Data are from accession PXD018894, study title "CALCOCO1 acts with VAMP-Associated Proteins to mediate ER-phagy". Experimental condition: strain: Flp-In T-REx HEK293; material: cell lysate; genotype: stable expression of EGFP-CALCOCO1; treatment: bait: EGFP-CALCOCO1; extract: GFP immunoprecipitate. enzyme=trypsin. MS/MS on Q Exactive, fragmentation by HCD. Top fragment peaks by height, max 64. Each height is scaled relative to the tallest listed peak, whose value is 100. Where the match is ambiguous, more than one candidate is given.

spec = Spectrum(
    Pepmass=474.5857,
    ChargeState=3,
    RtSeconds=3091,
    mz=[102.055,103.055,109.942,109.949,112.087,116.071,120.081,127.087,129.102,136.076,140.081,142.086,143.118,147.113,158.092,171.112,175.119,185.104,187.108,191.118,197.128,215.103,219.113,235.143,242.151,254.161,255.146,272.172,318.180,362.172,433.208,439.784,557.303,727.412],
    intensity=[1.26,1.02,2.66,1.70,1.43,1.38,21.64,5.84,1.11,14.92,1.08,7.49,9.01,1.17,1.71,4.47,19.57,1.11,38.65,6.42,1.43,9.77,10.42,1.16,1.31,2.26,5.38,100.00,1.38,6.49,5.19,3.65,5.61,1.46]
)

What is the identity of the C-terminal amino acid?
R, arginine.

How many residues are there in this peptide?
13 residues long.

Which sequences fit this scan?
DVFAVYGIAVDPR
Est. probability: 99%
Also possible: n/a

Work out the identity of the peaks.
112.087: Imm-R-17, 120.081: Imm-F, 136.076: Imm-Y, 143.118: int(AV-28), 158.092: y1-17, 171.112: int(AV), 175.119: y1, 187.108: a2, 191.118: int(FA-28), 215.103: b2, 219.113: int(FA), 242.151: int(GIA), 254.161: y2-18, 255.146: y2-17, 272.172: y2, 318.180: int(VFA), 362.172: b3, 433.208: b4, 557.303: y5, 727.412: y7

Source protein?
DNA-directed RNA polymerase I subunit RPA1 (POLR1A, O95602), residues 1627 to 1639.